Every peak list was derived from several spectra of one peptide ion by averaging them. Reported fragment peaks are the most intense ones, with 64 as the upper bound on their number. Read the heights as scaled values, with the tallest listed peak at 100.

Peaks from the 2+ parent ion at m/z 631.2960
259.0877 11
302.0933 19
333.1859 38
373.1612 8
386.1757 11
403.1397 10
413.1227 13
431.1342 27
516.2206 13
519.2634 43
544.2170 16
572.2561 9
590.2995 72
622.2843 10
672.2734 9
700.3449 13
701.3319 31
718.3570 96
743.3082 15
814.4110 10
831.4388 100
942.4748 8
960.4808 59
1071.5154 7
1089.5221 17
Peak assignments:
| m/z | ion |
|---|---|
| 333.19 | y2 +WK |
| 519.26 | y3 +W |
| 590.30 | y4 +A |
| 718.36 | y5 +Q |
| 831.44 | y6 +L |
| 960.48 | y7 +E |
| 1089.52 | y8 +E |
| 302.09 | b3 +GDE |
| 431.13 | b4 +E |
| 544.22 | b5 +L |
| 672.27 | b6 +Q |
| 743.31 | b7 +A |
| 701.33 | y5-NH3 |
| 814.41 | y6-NH3 |
| 942.47 | y7-H2O |
| 1071.52 | y8-H2O |
| 413.12 | b4-H2O |
| 403.14 | a4 |
| 516.22 | a5 |
| 622.28 | parent-H2O^2 |
| 259.09 | internal-EE |
| 373.16 | internal-WW |
| 386.18 | internal-QAW |
| 572.26 | internal-QAWW |
Candidate sequences:
- GDEELQAWWK (firm)
Modifications: none
Chemical formula: C58H80N14O18
Monoisotopic mass: 1260.5775 Da
Share of listed intensity explained: 98%
Cleavages seen: 7 of 9
Order not shown by the fragments: G1-D2, W9-K10

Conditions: Source species: Zea mays. Fragmentation type: CID.